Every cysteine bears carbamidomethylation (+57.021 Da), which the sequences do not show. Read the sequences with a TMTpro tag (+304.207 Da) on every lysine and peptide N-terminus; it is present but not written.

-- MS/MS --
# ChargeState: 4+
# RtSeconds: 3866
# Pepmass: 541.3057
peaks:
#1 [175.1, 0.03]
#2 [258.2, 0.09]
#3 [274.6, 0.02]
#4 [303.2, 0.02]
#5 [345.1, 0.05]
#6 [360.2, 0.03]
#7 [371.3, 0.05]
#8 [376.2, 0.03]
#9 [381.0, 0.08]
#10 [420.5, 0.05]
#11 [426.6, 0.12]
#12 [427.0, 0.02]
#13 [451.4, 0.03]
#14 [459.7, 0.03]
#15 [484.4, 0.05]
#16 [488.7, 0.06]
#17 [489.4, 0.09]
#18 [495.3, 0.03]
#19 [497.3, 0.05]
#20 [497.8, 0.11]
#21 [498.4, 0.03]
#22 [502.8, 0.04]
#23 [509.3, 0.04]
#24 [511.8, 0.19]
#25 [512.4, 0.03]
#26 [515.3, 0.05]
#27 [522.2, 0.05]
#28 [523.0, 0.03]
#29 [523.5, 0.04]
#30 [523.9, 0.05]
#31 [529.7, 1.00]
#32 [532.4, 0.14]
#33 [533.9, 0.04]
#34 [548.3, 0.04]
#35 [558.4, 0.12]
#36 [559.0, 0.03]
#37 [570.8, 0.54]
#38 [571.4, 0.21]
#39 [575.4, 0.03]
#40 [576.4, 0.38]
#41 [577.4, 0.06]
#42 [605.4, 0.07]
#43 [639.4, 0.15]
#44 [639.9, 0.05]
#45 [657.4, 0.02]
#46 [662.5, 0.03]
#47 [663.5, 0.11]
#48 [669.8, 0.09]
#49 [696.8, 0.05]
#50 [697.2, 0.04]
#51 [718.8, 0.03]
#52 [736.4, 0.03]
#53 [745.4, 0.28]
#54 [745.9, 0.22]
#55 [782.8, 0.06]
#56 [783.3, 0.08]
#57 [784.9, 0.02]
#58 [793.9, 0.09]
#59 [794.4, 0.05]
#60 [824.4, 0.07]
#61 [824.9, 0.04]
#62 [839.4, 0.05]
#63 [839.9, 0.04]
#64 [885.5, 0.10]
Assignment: ALSPPDHPGAALTDALRR (0.99)
PTMs: only the fixed ones | Calculated mass: 2161.1928 Da | Cleavages seen: 8 of 17 | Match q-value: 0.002 | Species: Streptomyces formicae
Peak labels:
- y15 3+, 529.7
- y11 2+, 570.8
- b3, 576.4
- y14 2+, 745.4
- b7 2+, 511.8
- y12 2+, 639.4
- b3-H2O, 558.4
- b17 3+, 663.5
- b6, 885.5
- b2, 489.4
- y15 2+, 793.9
- y4 2+, 258.2
- b3 iso1, 577.4
- y4, 515.3
- y1, 175.1
- b1, 376.2

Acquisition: Sample from Streptomyces formicae. Sample conditions: material: whole-cell biomass; medium: SFM agar; time: 5 days growth. Proteins were digested with trypsin. Mass spectrometer: Orbitrap Eclipse. Fragmentation method: CID. MS2 resolution: low (0.5 m/z tolerance).